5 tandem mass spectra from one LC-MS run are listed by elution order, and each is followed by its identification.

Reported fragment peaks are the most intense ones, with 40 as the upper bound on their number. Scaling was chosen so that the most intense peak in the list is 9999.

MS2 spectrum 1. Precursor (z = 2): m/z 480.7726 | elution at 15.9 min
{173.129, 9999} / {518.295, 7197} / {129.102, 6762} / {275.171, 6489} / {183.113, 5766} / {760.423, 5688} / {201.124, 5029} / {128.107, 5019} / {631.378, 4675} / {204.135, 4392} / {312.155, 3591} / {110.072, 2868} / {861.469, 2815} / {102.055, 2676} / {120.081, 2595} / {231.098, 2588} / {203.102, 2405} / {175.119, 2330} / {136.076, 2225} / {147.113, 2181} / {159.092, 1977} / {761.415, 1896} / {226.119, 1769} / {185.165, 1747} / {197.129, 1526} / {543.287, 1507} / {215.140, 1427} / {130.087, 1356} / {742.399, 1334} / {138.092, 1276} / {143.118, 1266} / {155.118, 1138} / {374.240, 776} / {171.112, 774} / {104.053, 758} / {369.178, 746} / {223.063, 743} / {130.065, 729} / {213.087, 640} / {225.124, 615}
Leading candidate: VTELGSVAGK [confident, 99%]
Interpreted peaks:
y1 147.113
y2 204.135
y3 275.171
y4 374.240
y6 518.295
y7 631.378
y8 760.423
y9 861.469
b2 201.124
y1-H2O 129.102
y1-NH3 130.087
b2-H2O 183.113
b3-H2O 312.155
a2 173.129
int(LG-CO) 143.118
int(LG) 171.112
int(TE-CO) 203.102
int(TE-H2O) 213.087
int(TE) 231.098
imm. E 102.055

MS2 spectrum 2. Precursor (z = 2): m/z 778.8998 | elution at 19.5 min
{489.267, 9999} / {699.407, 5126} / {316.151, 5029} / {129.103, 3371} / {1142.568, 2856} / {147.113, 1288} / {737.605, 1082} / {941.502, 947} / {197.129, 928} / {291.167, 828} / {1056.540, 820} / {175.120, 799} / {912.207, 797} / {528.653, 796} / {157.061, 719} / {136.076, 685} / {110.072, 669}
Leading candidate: SDIVSNGGQPLPTSGK [fairly confident, 90%]
Interpreted peaks:
y1 147.113
y3 291.167
y5 489.267
y7 699.407
y10 941.502
y12 1142.568
b3 316.151
y1-H2O 129.103

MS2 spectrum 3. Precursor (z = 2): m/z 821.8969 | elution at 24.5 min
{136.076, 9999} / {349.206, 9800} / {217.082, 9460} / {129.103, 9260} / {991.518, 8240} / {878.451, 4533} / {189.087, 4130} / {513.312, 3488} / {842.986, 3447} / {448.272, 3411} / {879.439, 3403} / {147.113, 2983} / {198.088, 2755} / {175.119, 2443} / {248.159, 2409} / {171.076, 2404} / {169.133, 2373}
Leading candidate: SEGTGGYIDDTVVTTK [fairly confident, 90%]
Interpreted peaks:
y1 147.113
y2 248.159
y3 349.206
y4 448.272
y8 878.451
y9 991.518
b2 217.082
y1-H2O 129.103
a2 189.087
imm. Y 136.076

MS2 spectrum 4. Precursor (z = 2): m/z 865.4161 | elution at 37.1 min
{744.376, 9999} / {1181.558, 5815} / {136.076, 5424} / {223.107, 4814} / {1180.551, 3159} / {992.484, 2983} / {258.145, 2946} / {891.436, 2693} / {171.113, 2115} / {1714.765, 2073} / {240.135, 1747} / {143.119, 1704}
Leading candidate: GISYETSTFPWAASGR [fairly confident, 90%]
Interpreted peaks:
y7 744.376
y8 891.436
y9 992.484
b2 171.113
b3 258.145
b3-H2O 240.135
a2 143.119
imm. Y 136.076

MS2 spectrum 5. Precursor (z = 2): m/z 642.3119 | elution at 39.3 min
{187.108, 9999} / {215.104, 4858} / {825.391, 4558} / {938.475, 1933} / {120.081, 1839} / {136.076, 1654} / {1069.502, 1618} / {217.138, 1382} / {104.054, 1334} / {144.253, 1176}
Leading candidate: DVMIDLVC[Carbamidomethyl]YR [fairly confident, 90%]
Interpreted peaks:
y6 825.391
y7 938.475
y8 1069.502
b2 215.104
a2 187.108
imm. M 104.054
imm. Y 136.076

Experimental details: enzyme=trypsin. The spectra come from Q Exactive, and fragmentation was by HCD.